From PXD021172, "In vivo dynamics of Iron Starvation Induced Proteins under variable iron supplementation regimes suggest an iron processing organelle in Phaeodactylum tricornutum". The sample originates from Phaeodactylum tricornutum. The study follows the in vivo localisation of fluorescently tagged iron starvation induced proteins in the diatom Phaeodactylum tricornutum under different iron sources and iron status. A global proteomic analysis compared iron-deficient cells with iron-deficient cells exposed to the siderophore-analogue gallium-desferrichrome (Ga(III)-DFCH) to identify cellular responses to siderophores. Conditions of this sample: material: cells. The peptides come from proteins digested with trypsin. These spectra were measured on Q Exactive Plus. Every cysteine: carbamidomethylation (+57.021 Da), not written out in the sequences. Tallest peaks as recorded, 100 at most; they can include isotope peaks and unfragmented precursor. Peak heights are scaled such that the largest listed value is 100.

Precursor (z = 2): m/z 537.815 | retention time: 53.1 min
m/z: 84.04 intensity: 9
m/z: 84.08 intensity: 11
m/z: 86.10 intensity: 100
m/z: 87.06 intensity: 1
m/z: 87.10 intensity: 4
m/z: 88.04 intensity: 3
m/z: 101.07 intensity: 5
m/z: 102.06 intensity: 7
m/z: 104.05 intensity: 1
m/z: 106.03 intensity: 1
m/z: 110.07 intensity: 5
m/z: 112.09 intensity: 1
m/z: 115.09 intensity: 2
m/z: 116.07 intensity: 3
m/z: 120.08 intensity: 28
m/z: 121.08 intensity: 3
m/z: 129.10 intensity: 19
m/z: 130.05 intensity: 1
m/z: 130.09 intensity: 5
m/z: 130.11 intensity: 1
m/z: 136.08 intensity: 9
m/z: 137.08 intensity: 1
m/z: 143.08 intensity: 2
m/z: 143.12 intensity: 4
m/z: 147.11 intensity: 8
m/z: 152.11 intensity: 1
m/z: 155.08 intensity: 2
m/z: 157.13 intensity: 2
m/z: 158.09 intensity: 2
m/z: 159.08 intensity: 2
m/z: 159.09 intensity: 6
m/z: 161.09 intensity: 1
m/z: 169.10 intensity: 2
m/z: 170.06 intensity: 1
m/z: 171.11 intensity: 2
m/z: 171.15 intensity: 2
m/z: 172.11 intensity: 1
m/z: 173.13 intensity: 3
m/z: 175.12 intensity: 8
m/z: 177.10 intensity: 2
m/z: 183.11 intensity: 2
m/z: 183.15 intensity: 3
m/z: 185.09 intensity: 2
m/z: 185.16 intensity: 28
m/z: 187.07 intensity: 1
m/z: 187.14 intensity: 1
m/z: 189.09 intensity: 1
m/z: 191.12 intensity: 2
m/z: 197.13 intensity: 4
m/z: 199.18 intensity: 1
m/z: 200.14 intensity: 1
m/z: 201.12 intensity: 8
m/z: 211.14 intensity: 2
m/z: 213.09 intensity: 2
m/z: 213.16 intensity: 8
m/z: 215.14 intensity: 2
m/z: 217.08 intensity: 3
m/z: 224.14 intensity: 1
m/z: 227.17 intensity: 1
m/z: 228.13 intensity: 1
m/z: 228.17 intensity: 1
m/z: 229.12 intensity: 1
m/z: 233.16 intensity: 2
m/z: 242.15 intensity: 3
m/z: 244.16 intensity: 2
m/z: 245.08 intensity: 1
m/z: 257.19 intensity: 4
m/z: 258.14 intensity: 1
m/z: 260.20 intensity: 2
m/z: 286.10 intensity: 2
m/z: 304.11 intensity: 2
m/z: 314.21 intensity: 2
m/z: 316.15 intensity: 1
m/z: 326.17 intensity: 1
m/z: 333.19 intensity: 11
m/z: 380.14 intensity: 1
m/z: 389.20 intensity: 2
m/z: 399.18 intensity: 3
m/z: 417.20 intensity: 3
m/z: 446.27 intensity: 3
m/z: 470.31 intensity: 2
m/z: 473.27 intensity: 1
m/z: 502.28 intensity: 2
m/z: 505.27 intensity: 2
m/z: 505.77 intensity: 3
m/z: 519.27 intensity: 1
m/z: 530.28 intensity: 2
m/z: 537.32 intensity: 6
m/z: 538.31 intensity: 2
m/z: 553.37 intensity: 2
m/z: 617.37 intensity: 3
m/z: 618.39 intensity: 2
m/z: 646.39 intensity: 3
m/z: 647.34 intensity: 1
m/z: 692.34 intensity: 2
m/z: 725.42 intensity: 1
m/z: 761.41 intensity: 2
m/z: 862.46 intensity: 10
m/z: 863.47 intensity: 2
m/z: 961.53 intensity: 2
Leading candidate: IVTDSLLWK
Est. probability: 99%
Close rivals: nothing close
PTMs: none | Molecular formula: C51H83N11O14 | Theoretical neutral mass: 1073.6121 Da | Backbone bonds with an ion: 7 of 8 | From protein: Aminomethyltransferase folate-binding domain-containing protein (PTTT1_LOCUS54997, A0A8J9T8A0) | Residues: 110-118 | Taxon: Phaeodactylum tricornutum | Order not shown by the fragments: S5-L6
Fragment ions: imm K-17 at 84.08, imm L/I at 86.10, imm L/I 13C at 87.10, imm D at 88.04, y1-18 at 129.10, y1-17 at 130.09, y1-18 13C at 130.11, y1 at 147.11, imm W at 159.09, int. VT-28 at 173.13, int. VT-18 at 183.11, a2 at 185.16, int. TD-28 at 189.09, int. LL-28 at 199.18, int. VT at 201.12, b2 at 213.16, int. TD at 217.08, int. LL at 227.17, int. TDS-18 at 286.10, int. TDS at 304.11, b3 at 314.21, int. VTD at 316.15, y2 at 333.19, int. TDSL at 417.20, y3 at 446.27, y5 at 646.39, y6 at 761.41, y7 at 862.46, y7 13C at 863.47, y8 at 961.53